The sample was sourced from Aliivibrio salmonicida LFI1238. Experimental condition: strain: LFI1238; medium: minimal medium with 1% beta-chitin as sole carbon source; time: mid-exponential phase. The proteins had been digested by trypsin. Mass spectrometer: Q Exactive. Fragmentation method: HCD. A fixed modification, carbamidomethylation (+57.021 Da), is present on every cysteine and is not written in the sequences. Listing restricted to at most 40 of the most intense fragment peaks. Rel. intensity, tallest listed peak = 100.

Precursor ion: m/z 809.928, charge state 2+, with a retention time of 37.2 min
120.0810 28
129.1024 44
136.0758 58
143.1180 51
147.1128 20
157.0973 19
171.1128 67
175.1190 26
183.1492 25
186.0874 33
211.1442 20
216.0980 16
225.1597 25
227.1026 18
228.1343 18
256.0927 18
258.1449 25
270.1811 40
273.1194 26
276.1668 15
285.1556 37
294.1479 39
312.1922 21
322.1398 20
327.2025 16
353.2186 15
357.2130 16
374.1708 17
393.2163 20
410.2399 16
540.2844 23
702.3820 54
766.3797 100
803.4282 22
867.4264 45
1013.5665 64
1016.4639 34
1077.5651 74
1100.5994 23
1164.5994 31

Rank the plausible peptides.
1) GLVGQSPITPEFVM[Oxidation]K [0.99]

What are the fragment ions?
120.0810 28 imm. F
129.1024 44 y1-H2O
136.0758 58 n/a
143.1180 51 a2
147.1128 20 y1
157.0973 19 int. VG
171.1128 67 b2
175.1190 26 n/a
183.1492 25 int. PI-CO
186.0874 33 int. GQ
211.1442 20 int. PI
216.0980 16 int. QS
225.1597 25 n/a
227.1026 18 int. PE
228.1343 18 n/a
256.0927 18 n/a
258.1449 25 n/a
270.1811 40 b3
273.1194 26 int. GQS
276.1668 15 n/a
285.1556 37 int. VGQ
294.1479 39 y2
312.1922 21 int. PIT
322.1398 20 n/a
327.2025 16 b4
353.2186 15 n/a
357.2130 16 n/a
374.1708 17 int. PEF
393.2163 20 y3
410.2399 16 n/a
540.2844 23 y4
702.3820 54 y6-CH4SO
766.3797 100 y6
803.4282 22 y7-CH4SO
867.4264 45 y7
1013.5665 64 y9-CH4SO
1016.4639 34 n/a
1077.5651 74 y9
1100.5994 23 y10-CH4SO
1164.5994 31 y10